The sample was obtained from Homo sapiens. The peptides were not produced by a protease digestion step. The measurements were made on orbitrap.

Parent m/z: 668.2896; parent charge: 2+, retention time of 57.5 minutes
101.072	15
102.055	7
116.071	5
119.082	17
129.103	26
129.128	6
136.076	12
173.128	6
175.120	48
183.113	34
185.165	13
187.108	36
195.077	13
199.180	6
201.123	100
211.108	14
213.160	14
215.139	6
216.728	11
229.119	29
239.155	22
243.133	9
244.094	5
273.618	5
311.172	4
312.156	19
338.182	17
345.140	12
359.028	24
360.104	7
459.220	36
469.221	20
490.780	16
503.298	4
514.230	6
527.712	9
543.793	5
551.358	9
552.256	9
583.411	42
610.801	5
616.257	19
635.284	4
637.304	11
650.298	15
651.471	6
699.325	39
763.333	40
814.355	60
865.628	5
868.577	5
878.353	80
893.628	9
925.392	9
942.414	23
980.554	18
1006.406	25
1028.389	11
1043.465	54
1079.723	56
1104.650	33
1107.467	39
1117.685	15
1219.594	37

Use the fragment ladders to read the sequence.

Since the precursor at m/z 668.2896 has charge 2+, its neutral mass is 1334.565 Da.

y series from the C-terminal end, starting value H2O + H+ (19.018):
y1 175.120: +156.102 = R
y2 338.182: +163.062 = Y
y3 469.221: +131.039 = M
y4 616.257: +147.036 = M(+15.99)
y5 763.333: +147.076 = F
y6 878.353: +115.020 = D
y7 1006.406: +128.053 = Q
y8 1107.467: +101.061 = T
MH+ - last y ion: 228.10 = a gap that may be D + L/I, or E + V, or M + P, or N + N (this step gives no order)

Putting the steps together: <228.10>TQDFM[Oxidation]MYR. This is not a full sequence.

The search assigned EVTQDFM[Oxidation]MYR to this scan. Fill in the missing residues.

Gap 228.10 -> EV (228.111)
The peptide's calculated mass is 1334.564 Da.

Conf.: probable, 95%
Peaks accounted for: a2 = 201.123, y6 = 878.353, y6-CH4SO = 814.355, y8-CH4SO = 1043.465, y1 = 175.120, y5 = 763.333, y8 = 1107.467, y5-CH4SO = 699.325, b2 = 229.119, y7 = 1006.406, y7-CH4SO = 942.414, y3 = 469.221, b3-H2O = 312.156, y4 = 616.257, y2 = 338.182, imm. Q = 101.072, b2-H2O = 211.108, int TQD = 345.140, imm. Y = 136.076, y4-CH4SO = 552.256, a1 = 102.055